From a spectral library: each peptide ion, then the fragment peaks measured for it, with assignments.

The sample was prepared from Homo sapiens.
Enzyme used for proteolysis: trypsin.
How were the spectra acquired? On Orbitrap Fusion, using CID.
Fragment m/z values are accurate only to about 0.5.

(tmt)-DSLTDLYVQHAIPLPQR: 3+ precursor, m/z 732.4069
376.36; 4%,
400.31; 9% <y3>,
438.14; 7%,
466.61; 12% <y8^2>,
506.97; 4%,
519.55; 11%,
521.39; 3%,
522.20; 5%,
568.92; 7% <b8^2>,
576.45; 9%,
577.57; 3%,
580.42; 5%,
593.37; 4%,
610.43; 100% <y5>,
611.57; 37% <y5+i>,
617.51; 5%,
618.51; 4%,
626.73; 4%,
646.60; 11%,
661.75; 11% <y11^2>,
679.73; 15%,
687.36; 8%,
688.28; 6%,
692.72; 11% <b10-NH3^2 or b10-H2O^2>,
697.90; 15%,
700.32; 3%,
701.98; 57%,
706.49; 4%,
711.47; 8%,
712.76; 7%,
714.80; 9%,
718.23; 29% <y12^2>,
720.88; 10%,
723.44; 36% <y6>,
724.59; 15% <y6+i>,
737.19; 47% <b11^2>,
761.30; 36% <b5>,
762.57; 19%,
779.75; 14%,
785.23; 4%,
793.53; 69% <b12^2>,
794.36; 62%,
795.57; 26%,
818.16; 5%,
820.29; 3%,
828.23; 4%,
851.40; 4%,
874.31; 25% <b6>,
875.45; 11% <b6+i>,
899.01; 16%,
931.34; 24% <y8>,
932.37; 13% <y8+i>,
933.39; 4%,
1011.44; 5%,
1037.23; 18% <b7>,
1038.26; 14% <b7+i>,
1042.24; 3%,
1059.31; 9% <y9>,
1060.31; 7% <y9+i>,
1136.29; 16% <b8>,
1137.55; 14%,
1264.42; 20% <b9>,
1265.43; 17% <b9+i>,
1266.53; 4%
Confidence: 99%